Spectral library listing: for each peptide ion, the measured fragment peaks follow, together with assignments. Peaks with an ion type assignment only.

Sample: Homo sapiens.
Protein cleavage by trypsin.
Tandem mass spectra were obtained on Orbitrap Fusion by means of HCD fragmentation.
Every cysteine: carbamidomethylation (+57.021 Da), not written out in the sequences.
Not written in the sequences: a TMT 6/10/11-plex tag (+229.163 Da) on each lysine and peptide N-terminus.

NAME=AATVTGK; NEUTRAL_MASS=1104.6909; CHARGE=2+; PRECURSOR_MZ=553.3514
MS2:
230.170 999 = tag ion, 273.212 195 = a1, 301.206 379 = b1, 344.248 103 = a2, 372.242 295 = b2
376.275 198 = y1, 433.296 219 = y2, 445.296 48 = a3, 473.291 319 = b3, 534.343 377 = y3
544.351 170 = precursor-H2O 2+, 572.360 219 = b4, 633.411 167 = y4, 673.406 167 = b5, 730.430 52 = b6
734.464 160 = y5, 805.500 257 = y6
Probability correct: 99%